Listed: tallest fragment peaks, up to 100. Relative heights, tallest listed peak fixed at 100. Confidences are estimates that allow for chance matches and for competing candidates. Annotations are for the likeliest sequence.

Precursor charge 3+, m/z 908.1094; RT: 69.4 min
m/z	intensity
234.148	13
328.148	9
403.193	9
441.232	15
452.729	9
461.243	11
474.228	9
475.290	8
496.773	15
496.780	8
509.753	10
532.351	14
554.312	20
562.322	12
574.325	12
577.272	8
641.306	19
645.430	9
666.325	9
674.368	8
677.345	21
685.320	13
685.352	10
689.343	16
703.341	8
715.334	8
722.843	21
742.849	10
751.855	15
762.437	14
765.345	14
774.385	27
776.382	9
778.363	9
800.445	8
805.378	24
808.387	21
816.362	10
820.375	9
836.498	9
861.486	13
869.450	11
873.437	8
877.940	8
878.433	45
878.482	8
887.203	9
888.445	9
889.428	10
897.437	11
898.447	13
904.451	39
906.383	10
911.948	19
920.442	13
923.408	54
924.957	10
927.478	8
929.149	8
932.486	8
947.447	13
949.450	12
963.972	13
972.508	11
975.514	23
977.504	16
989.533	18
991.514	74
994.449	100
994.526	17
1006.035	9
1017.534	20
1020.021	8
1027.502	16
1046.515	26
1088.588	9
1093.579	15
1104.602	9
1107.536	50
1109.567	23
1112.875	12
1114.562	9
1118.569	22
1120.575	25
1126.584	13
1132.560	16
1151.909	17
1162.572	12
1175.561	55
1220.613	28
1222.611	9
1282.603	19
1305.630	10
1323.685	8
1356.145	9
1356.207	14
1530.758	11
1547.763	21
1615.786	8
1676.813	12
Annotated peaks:
mz,ion
234.148,y(2)
475.290,y(4)
562.322,y(5)
677.345,y(6)
808.387,y(7)
923.408,y(8)
994.449,y(9)
1107.536,y(10)
1220.613,y(11)
1547.763,y(14)
774.385,y(14)++
1676.813,y(15)
888.445,y(16)++
461.243,b(4)
574.325,b(5)
689.343,b(6)
776.382,b(7)
947.447,b(9)
1046.515,b(10)
1175.561,b(11)
1615.786,b(15)
906.383,y(8)-NH3
666.325,y(12)-H2O++
1530.758,y(14)-NH3
1222.611,y(23)-H2O++
328.148,int. EPT
441.232,int. PTEL
Best candidate: IM[Oxidation]SLIDSGNVEPTELLADMDSQISK
Estimated probability: 99%
Mods: oxidation on M2 | Formula: C114H192N28O44S2 | Monoisotopic mass: 2721.3089 Da | Error: -0.9 ppm | Backbone bonds with an ion: 16 of 24 | Neutral mass: 2721.306 Da

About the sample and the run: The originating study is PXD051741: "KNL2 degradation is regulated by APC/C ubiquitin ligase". The sample comes from Arabidopsis thaliana. The sample: extract: IgG bead affinity purification, in-gel tryptic digest. The enzyme used for digestion was trypsin. Analysis was carried out on maXis.